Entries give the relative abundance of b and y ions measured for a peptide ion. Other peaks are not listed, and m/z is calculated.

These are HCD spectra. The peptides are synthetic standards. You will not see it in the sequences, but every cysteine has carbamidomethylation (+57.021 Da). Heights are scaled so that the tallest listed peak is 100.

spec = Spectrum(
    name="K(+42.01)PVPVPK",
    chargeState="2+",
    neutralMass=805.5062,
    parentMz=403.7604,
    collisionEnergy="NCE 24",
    data=[(147.113,11,"y1"),(244.166,100,"y2"),(268.166,20,"b2"),(318.708,10,"y6^2+"),(343.234,2,"y3"),(367.234,62,"b3"),(440.287,51,"y4"),(464.287,10,"b4"),(539.355,28,"y5"),(563.355,88,"b5"),(636.408,96,"y6"),(660.408,6,"b6")]
)

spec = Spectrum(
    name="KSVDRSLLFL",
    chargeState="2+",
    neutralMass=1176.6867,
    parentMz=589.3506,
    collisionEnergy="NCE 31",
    data=[(132.102,12,"y1"),(216.134,5,"b2"),(279.170,67,"y2"),(392.254,2,"y3"),(393.727,17,"b7^2+"),(430.230,2,"b4"),(450.269,51,"b8^2+"),(523.803,50,"b9^2+"),(586.331,4,"b5"),(673.363,2,"b6"),(748.472,14,"y6"),(786.447,30,"b7"),(863.499,15,"y7"),(899.531,90,"b8"),(962.567,38,"y8"),(1046.599,20,"b9"),(1049.599,100,"y9")]
)

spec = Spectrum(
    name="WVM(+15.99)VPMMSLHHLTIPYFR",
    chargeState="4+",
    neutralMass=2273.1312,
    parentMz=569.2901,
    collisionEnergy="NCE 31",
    data=[(175.119,8,"y1"),(286.155,9,"b2"),(291.655,48,"y4^2+"),(322.187,6,"y2"),(433.190,23,"b3"),(485.251,16,"y3"),(523.793,7,"y8^2+"),(532.259,20,"b4"),(581.634,3,"y14^3+"),(582.303,100,"y4"),(592.322,10,"y9^2+"),(629.312,3,"b5"),(692.380,17,"y11^2+"),(695.388,10,"y5"),(757.900,23,"y12^2+"),(760.352,8,"b6"),(790.383,3,"b13^2+"),(796.435,16,"y6"),(823.421,7,"y13^2+"),(871.947,22,"y14^2+"),(909.519,14,"y7"),(1046.578,12,"y8")]
)

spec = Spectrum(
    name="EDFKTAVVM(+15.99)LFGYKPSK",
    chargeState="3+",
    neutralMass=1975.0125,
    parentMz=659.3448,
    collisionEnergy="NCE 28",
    data=[(147.113,16,"y1"),(234.145,6,"y2"),(245.077,9,"b2"),(331.198,49,"y3"),(340.192,9,"y6^2+"),(392.145,4,"b3"),(396.200,2,"b7^2+"),(413.727,30,"y7^2+"),(445.735,6,"b8^2+"),(459.293,13,"y4"),(470.269,9,"y8^2+"),(519.252,36,"b9^2+"),(543.786,26,"y9^2+"),(575.794,8,"b10^2+"),(593.320,16,"y10^2+"),(621.288,2,"b5"),(622.356,14,"y5"),(642.855,4,"y11^2+"),(649.328,3,"b11^2+"),(677.839,3,"b12^2+"),(678.373,7,"y12^2+"),(679.377,100,"y6"),(692.325,8,"b6"),(728.897,16,"y13^2+"),(791.393,37,"b7"),(792.945,8,"y14^2+"),(826.446,95,"y7"),(866.479,9,"y15^2+"),(890.462,35,"b8"),(939.530,52,"y8"),(1037.497,20,"b9"),(1086.565,17,"y9"),(1150.581,11,"b10"),(1185.634,5,"y10")]
)

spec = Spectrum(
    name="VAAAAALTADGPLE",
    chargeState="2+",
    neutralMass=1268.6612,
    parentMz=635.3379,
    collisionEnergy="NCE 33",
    data=[(148.060,100,"y1"),(171.113,62,"b2"),(242.150,64,"b3"),(261.145,25,"y2"),(313.187,46,"b4"),(358.197,77,"y3"),(384.224,55,"b5"),(415.219,51,"y4"),(455.261,69,"b6"),(530.246,23,"y5"),(568.345,26,"b7"),(601.283,18,"y6"),(669.393,11,"b8"),(702.330,23,"y7"),(740.430,8,"b9"),(815.415,6,"y8"),(912.479,30,"b11")]
)

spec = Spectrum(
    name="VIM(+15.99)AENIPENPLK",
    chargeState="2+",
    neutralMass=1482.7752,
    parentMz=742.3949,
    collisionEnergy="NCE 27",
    data=[(147.113,4,"y1"),(213.160,12,"b2"),(357.250,16,"y3"),(360.195,27,"b3"),(431.232,8,"b4"),(471.293,6,"y4"),(560.275,7,"b5"),(600.335,2,"y5"),(636.319,15,"y11^2+"),(674.318,10,"b6"),(692.861,5,"y12^2+"),(697.388,100,"y6"),(787.402,23,"b7"),(810.472,11,"y7"),(924.515,22,"y8"),(1053.557,18,"y9"),(1124.595,30,"y10"),(1127.540,1,"b10"),(1271.630,14,"y11")]
)

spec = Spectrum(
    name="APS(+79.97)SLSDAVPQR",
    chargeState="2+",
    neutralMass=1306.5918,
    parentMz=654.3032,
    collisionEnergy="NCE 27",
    data=[(169.097,8,"b2"),(175.119,7,"y1"),(303.178,2,"y2"),(336.096,5,"b3"),(400.230,100,"y3"),(423.128,2,"b4"),(499.299,15,"y4"),(536.212,6,"b5"),(570.336,21,"y5"),(618.785,27,"y11^2+"),(685.363,20,"y6"),(738.271,7,"b7"),(809.308,4,"b8"),(885.479,12,"y8"),(908.376,10,"b9"),(972.511,12,"y9"),(1139.509,10,"y10")]
)

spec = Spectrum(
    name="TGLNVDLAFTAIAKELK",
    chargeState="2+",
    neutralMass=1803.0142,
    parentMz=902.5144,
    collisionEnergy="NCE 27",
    data=[(147.113,8,"y1"),(159.076,4,"b2"),(260.197,16,"y2"),(272.160,11,"b3"),(386.203,29,"b4"),(389.239,10,"y3"),(485.272,33,"b5"),(517.334,9,"y4"),(588.372,22,"y5"),(600.299,26,"b6"),(660.382,3,"y12^2+"),(701.456,10,"y6"),(709.916,5,"y13^2+"),(713.383,16,"b7"),(766.938,44,"y14^2+"),(772.493,16,"y7"),(772.920,9,"b15^2+"),(784.420,12,"b8"),(823.480,19,"y15^2+"),(829.462,4,"b16^2+"),(851.991,10,"y16^2+"),(873.540,29,"y8"),(931.488,6,"b9"),(1020.609,59,"y9"),(1032.536,3,"b10"),(1091.646,70,"y10"),(1103.573,5,"b11"),(1204.730,36,"y11"),(1216.657,4,"b12"),(1319.757,100,"y12"),(1418.825,24,"y13"),(1532.868,11,"y14"),(1544.832,12,"b15"),(1657.916,7,"b16")]
)

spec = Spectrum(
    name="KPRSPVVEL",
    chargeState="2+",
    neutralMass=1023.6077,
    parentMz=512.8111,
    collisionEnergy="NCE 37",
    data=[(132.102,37,"y1"),(226.155,2,"b2"),(261.145,5,"y2"),(283.674,9,"b5^2+"),(333.208,51,"b6^2+"),(382.256,6,"b3"),(382.742,30,"b7^2+"),(447.264,12,"b8^2+"),(469.288,7,"b4"),(566.341,3,"b5"),(665.409,100,"b6"),(764.478,63,"b7"),(893.520,32,"b8"),(896.520,27,"y8")]
)

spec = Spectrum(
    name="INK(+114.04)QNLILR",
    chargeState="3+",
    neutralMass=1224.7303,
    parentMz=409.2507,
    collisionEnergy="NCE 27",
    data=[(175.119,16,"y1"),(201.147,2,"y3^2+"),(228.134,9,"b2"),(235.640,1,"b3^2+"),(257.689,2,"y4^2+"),(288.203,52,"y2"),(299.669,2,"b4^2+"),(356.690,3,"b5^2+"),(401.287,100,"y3"),(413.233,3,"b6^2+"),(470.272,4,"b3"),(499.809,10,"y7^2+"),(514.371,21,"y4"),(556.830,5,"y8^2+"),(598.331,5,"b4"),(628.414,17,"y5"),(712.374,7,"b5"),(756.473,6,"y6"),(825.458,3,"b6")]
)

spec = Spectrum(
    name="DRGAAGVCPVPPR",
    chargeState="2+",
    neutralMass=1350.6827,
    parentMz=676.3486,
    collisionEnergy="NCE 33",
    data=[(175.119,11,"y1"),(272.135,6,"b2"),(272.172,2,"y2"),(369.224,20,"y3"),(394.179,5,"b8^2+"),(468.293,3,"y4"),(565.346,7,"y5"),(618.835,100,"y12^2+"),(627.321,4,"b7"),(725.376,9,"y6"),(787.352,8,"b8"),(881.466,8,"y8"),(952.503,8,"y9"),(983.473,24,"b10"),(1023.540,4,"y10"),(1080.562,17,"y11")]
)